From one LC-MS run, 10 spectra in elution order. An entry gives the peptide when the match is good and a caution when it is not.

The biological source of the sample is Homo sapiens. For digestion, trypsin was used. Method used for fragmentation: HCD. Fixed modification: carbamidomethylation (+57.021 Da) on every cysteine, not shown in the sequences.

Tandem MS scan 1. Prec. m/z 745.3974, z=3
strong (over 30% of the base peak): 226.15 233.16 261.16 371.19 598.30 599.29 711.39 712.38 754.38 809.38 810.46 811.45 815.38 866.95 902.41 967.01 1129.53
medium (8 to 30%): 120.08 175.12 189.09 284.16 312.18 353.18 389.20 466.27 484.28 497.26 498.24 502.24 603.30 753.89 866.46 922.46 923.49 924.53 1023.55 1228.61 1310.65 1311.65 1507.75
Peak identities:
mz,ion
175.12,y1
312.18,y2
498.24,y4
599.29,y5
712.38,y6
811.45,y7
924.53,y8
1507.75,y14
754.38,y14^2
866.95,y16^2
923.49,y17^2
967.01,y18^2
1023.55,y19^2
189.09,b2
389.20,b4
1310.65,b13
284.16,b3-H2O
371.19,b4-H2O
484.28,b5-H2O
226.15,int. PK
1311.65,b13 iso1
Proposed sequence: TSISIPKPGQDGEIVITGQ[Deamidated]HR
How sure: likely
Not ruled out: TSISIPKPGQ[Deamidated]DGEIVITGQHR, long shot

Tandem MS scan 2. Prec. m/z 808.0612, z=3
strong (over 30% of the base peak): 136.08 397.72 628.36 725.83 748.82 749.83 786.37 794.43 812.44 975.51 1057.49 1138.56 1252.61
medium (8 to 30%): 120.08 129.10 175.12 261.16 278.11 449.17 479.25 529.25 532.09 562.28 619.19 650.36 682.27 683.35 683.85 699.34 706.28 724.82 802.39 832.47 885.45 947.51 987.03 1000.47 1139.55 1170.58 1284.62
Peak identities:
mz,ion
261.16,y2
562.28,y5
699.34,y6
786.37,y7
885.45,y8
1000.47,y9
1057.49,y10
529.25,y10^2
1170.58,y11
1284.62,y12
628.36,b5
812.44,b7
975.51,b8
1138.56,b9
1252.61,b10
683.35,b11^2
129.10,y1-H2O
794.43,b7-H2O
397.72,b7-H2O^2
479.25,b8-H2O^2
947.51,a8
802.39,prec-NH3^3
278.11,int. YN
136.08,imm. Y
683.85,b11^2 iso1
Proposed sequence: RLIMNPSYYNLGDVSHDSVNK
How sure: near certain
Not ruled out: nothing close
Modifications: none

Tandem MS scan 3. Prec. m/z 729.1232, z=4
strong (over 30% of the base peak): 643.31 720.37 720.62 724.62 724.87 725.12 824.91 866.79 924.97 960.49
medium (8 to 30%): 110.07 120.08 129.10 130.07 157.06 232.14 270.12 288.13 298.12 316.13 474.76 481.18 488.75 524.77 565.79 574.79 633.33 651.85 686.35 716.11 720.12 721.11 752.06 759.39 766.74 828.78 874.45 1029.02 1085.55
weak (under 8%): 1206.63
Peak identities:
mz,ion
232.14,y2
643.31,y6
651.85,y11^2
759.39,y13^2
824.91,y14^2
874.45,y15^2
924.97,y16^2
960.49,y17^2
1029.02,y18^2
686.35,y18^3
1085.55,y19^2
766.74,y20^3
828.78,y22^3
866.79,y23^3
316.13,b2
633.33,b11^2
298.12,b2-H2O
488.75,b8-H2O^2
574.79,b10-H2O^2
288.13,a2
724.62,prec-H2O^4
724.87,prec-NH3^4
110.07,imm. H
120.08,imm. F
725.12,prec-NH3^4 iso1
Proposed sequence: EWNSVKLHATVMNTLFRKDPNAEGR
How sure: near certain
Not ruled out: nothing close
Modifications: none

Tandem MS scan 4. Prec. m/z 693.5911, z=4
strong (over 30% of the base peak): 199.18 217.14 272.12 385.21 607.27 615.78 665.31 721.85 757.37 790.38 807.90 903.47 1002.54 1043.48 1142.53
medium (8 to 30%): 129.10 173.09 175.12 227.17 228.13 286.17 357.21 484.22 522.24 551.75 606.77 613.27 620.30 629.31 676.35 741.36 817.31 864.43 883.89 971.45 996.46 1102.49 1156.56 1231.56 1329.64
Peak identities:
mz,ion
175.12,y1
484.22,y4
613.27,y5
741.36,y6
971.45,y8
1102.49,y9
551.75,y9^2
615.78,y10^2
665.31,y11^2
721.85,y12^2
757.37,y13^2
807.90,y14^2
864.43,y15^2
227.17,b2
1043.48,b9
522.24,b9^2
1156.56,b10
629.31,b11^2
606.77,y10-H2O^2
607.27,y10-NH3^2
620.30,b11-H2O^2
199.18,a2
173.09,int. TA
228.13,int. VQ
286.17,int. LTA
Proposed sequence: IISHFSQDDLTALVQMTEKEHGDR with an M+1 precursor
How sure: very likely
Not ruled out: nothing close
Modifications: none

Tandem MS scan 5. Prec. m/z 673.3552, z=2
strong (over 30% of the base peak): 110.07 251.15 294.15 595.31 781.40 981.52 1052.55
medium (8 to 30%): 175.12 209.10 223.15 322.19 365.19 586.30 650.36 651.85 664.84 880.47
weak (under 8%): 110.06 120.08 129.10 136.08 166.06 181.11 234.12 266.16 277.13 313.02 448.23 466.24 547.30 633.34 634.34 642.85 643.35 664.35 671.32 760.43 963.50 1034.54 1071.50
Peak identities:
mz,ion
175.12,y1
322.19,y2
650.36,y5
781.40,y6
880.47,y7
981.52,y8
1052.55,y9
595.31,y10^2
294.15,b2
365.19,b3
466.24,b4
586.30,b10^2
633.34,y5-NH3
963.50,y8-H2O
1034.54,y9-H2O
448.23,b4-H2O
547.30,b5-H2O
129.10,a1
266.16,a2
664.35,prec-H2O^2
664.84,prec-NH3^2
181.11,int. HA-CO
209.10,int. HA
110.07,imm. H
120.08,imm. F
Proposed sequence: [Carbamyl]-LHATVMNTLFR
How sure: near certain
Not ruled out: nothing close
Modifications: carbamylation on the N-terminus

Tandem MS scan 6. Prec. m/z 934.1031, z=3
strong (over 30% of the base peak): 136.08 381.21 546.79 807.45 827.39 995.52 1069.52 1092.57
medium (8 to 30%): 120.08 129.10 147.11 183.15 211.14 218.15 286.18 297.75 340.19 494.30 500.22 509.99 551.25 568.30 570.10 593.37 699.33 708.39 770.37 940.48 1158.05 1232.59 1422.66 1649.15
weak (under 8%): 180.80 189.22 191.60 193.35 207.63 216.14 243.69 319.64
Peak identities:
mz,ion
147.11,y1
218.15,y2
381.21,y3
494.30,y4
593.37,y5
708.39,y6
807.45,y7
995.52,y9
1092.57,y10
546.79,y10^2
211.14,b2
340.19,b3
568.30,b5
699.33,b6
770.37,b7
827.39,b8
940.48,b9
1069.52,b10
1232.59,b11
129.10,y1-H2O
183.15,a2
500.22,int. PGMVD
136.08,imm. Y
Proposed sequence: PLEVEMAGIEYMNDDPGMVDVLYAK with an M+1 precursor
How sure: very likely
Not ruled out: nothing close
Modifications: none

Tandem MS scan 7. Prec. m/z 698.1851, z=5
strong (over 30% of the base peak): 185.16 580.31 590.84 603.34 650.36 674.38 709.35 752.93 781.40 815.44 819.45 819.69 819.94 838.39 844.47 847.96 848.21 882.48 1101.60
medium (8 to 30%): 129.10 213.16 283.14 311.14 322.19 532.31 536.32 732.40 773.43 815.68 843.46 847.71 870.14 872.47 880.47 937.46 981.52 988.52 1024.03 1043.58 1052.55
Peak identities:
mz,ion
322.19,y2
536.32,y4
650.36,y5
781.40,y6
880.47,y7
981.52,y8
1052.55,y9
213.16,b2
773.43,b6
844.47,b7
988.52,b9
1101.60,b10
185.16,a2
872.47,prec^4
Proposed sequence: VLERFQASGLIVKEWNSVKLHATVMNTLFR
How sure: very likely
Not ruled out: nothing close
Modifications: none

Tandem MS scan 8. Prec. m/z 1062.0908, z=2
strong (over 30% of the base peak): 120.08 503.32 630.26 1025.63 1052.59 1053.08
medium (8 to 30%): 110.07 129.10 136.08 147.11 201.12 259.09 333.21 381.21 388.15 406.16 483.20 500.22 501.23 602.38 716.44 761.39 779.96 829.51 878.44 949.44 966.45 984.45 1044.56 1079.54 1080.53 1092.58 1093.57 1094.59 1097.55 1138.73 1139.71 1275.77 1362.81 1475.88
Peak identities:
mz,ion
147.11,y1
333.21,y3
503.32,y5
602.38,y6
716.44,y7
829.51,y8
1025.63,y10
1138.73,y11
1275.77,y12
1362.81,y13
1475.88,y14
500.22,b4
984.45,b8
1097.55,b9
129.10,y1-H2O
483.20,b4-NH3
630.26,b5-NH3
966.45,b8-H2O
1079.54,b9-H2O
1080.53,b9-NH3
1052.59,prec-H2O^2
1053.08,prec-NH3^2
201.12,int. LS
110.07,imm. H
120.08,imm. F
Proposed sequence: QAWNFLSHLPVINVGISVK with an M+1 precursor
How sure: very likely
Not ruled out: nothing close
Modifications: none

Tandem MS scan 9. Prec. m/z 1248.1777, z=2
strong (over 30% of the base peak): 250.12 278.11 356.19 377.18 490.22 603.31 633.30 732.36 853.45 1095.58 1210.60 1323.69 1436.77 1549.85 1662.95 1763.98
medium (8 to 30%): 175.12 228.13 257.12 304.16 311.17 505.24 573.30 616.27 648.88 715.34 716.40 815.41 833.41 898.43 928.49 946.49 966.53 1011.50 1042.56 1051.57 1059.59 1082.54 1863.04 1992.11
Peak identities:
mz,ion
175.12,y1
304.16,y2
490.22,y4
603.31,y5
716.40,y6
853.45,y7
966.53,y8
1095.58,y9
1210.60,y10
1323.69,y11
1436.77,y12
1549.85,y13
1662.95,y14
1763.98,y15
1863.04,y16
278.11,b2
377.18,b3
505.24,b4
633.30,b5
732.36,b6
833.41,b7
946.49,b8
1059.59,b9
1051.57,y18-NH3^2
616.27,b5-NH3
715.34,b6-NH3
815.41,b7-H2O
928.49,b8-H2O
1042.56,b9-NH3
250.12,a2
228.13,int. VQ
257.12,int. QQ
356.19,int. VQQ
Proposed sequence: NYVQQVTILIIDEIHLLGEER
How sure: near certain
Not ruled out: nothing close
Modifications: none

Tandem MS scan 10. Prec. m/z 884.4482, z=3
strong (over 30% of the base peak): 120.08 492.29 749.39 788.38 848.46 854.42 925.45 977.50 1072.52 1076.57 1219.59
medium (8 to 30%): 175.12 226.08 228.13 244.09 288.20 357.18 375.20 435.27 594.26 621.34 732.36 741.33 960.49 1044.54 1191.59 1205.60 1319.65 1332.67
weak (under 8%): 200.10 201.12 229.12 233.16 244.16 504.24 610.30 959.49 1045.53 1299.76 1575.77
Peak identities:
mz,ion
175.12,y1
288.20,y2
435.27,y3
492.29,y4
621.34,y5
749.39,y6
375.20,y6^2
848.46,y7
977.50,y8
1076.57,y9
1205.60,y10
1319.65,y11
594.26,b5
741.33,b6
854.42,b7
925.45,b8
1072.52,b9
1219.59,b10
610.30,b10^2
1332.67,b11
1575.77,b13
788.38,b13^2
732.36,y6-NH3
959.49,y8-H2O
960.49,y8-NH3
201.12,int. EV-CO
226.08,int. NE-H2O
228.13,int. LN
229.12,int. EV
244.09,int. NE
357.18,int. LNE
504.24,int. FLNE
120.08,imm. F
Proposed sequence: [Gln->pyro-Glu]-QPFTHFLAFFLNEVEVQEGFLR
How sure: near certain
Not ruled out: nothing close
Modifications: cyclisation to pyroglutamate on the N-terminus